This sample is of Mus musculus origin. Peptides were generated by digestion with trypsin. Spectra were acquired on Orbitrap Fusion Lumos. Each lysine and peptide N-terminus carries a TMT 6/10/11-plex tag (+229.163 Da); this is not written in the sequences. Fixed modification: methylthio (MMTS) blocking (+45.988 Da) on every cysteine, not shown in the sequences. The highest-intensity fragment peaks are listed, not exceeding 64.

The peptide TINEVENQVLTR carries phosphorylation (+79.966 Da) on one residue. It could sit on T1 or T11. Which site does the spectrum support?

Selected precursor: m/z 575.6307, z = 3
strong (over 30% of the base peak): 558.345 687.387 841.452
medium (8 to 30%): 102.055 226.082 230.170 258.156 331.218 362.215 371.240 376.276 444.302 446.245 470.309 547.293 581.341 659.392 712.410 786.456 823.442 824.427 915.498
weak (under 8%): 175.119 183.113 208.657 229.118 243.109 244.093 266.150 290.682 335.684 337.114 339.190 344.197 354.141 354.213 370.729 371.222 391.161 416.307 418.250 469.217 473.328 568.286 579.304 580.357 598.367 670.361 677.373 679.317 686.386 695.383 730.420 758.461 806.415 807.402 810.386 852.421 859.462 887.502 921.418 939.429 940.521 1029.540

T11 accounts for b3 at 558.345, b4 at 687.387 and b5 at 786.456, which T1 cannot do. The position is T11, as in TINEVENQVLT(ph)R.

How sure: 0.99
Fragment matches: 687.387 b4; 558.345 b3; 841.452 y7-H3PO4; 371.240 y3-H3PO4; 786.456 b5; 470.309 y4-H3PO4; 712.410 y6-H3PO4; 659.392 a4; 444.302 b2; 230.170 tag ion; 915.498 b6; 331.218 b1; 258.156 y2-H3PO4; 226.082 internal-NE-H2O; 102.055 E immonium; 175.119 y1; 568.286 y4; 598.367 y5-H3PO4; 810.386 y6; 758.461 a5; 243.109 internal-NQ; 1029.540 b7; 244.093 internal-NE; 939.429 y7; 679.317 y5-NH3; 921.418 y7-H2O; 940.521 y8-H3PO4; 887.502 a6; 416.307 a2; 670.361 b4-NH3; 469.217 y3; 229.118 internal-EV